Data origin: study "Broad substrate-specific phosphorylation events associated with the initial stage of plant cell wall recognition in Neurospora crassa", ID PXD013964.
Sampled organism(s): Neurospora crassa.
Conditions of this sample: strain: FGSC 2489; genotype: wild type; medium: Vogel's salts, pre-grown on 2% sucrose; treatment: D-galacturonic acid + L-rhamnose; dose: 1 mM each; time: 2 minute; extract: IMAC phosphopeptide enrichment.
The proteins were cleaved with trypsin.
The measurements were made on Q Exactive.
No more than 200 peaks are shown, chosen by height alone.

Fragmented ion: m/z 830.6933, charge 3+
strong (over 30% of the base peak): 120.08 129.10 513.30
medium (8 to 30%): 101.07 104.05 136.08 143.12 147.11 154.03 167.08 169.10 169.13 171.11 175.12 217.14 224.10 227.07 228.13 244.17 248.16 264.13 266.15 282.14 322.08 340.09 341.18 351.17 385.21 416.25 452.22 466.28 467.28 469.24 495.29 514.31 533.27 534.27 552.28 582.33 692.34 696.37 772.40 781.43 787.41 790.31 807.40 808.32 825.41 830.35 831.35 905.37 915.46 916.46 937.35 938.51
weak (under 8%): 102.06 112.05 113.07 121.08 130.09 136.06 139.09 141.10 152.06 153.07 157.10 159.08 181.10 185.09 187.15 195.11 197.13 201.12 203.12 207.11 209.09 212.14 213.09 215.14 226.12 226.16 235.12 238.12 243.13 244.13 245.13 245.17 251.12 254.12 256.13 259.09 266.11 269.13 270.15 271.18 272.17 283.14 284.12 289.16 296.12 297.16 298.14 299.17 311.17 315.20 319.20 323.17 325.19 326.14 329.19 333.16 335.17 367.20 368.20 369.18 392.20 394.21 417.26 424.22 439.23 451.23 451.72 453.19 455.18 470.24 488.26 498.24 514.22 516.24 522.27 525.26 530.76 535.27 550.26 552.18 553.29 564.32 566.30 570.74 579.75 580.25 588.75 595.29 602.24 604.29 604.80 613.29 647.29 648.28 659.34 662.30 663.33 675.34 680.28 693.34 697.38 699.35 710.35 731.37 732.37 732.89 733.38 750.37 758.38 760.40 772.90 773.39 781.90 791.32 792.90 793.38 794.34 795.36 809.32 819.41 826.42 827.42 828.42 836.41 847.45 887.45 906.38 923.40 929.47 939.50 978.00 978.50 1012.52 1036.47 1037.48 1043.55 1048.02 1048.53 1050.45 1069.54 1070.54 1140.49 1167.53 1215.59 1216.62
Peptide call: AST(ph)PDKQPPSSFMLENS(ph)PPATK
Reliability: 90%
Other contenders: AS(ph)TPDKQPPSSFMLENS(ph)PPATK [5%]
Positional isomers that this scan does not fully resolve.
Molecular formula: C101H162N26O41P2S
Monoisotopic mass: 2489.0587 Da
Intensity explained: 42%
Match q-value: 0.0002
Protein match: Actin-interacting protein (bud6, Q7RVZ1)
What each peak is (first sequence): 101.07 imm. Q, 102.06 imm. E, 104.05 imm. M, 120.08 imm. F, 121.08 imm. F 13C, 129.10 y1-H2O, 130.09 y1-NH3, 147.11 y1, 159.08 b2, 248.16 y2, 264.13 internal-PPS-H2O, 266.15 internal-PPA, 270.15 internal-PAT, 282.14 internal-PPS, 319.20 y3, 322.08 b3-H2O, 323.17 internal-QPP, 340.09 b3, 341.18 internal-PDK, 367.20 internal-PPAT, 369.18 internal-PPSS, 392.20 internal-FML, 416.25 y4, 417.26 y4 13C, 453.19 b8++, 469.24 internal-PDKQ, 470.24 internal-PDKQ 13C, 495.29 y5-H2O, 513.30 y5, 514.31 y5 13C, 516.24 internal-PPSSF, 566.30 internal-PDKQP, 579.75 b11-H2O++, 580.25 b11-H2O++ 13C, 582.33 y6-H3PO4, 588.75 b11++, 613.29 b12-H3PO4++, 680.28 b6, 696.37 y7-H3PO4, 710.35 b7-H3PO4, 790.31 b7-H2O, 794.34 y7, 807.40 b8-H3PO4, 808.32 b7, 809.32 b7 13C, 825.41 y8-H3PO4, 826.42 y8-H3PO4 13C, 827.42 y8-H3PO4 13C2, 828.42 y8-H3PO4 13C3, 905.37 b8, 906.38 b8 13C, 938.51 y9-H3PO4, 1036.47 y9, 1037.48 y9 13C, 1069.54 y10-H3PO4, 1070.54 y10-H3PO4 13C, 1167.53 y10, 1216.62 y11-H3PO4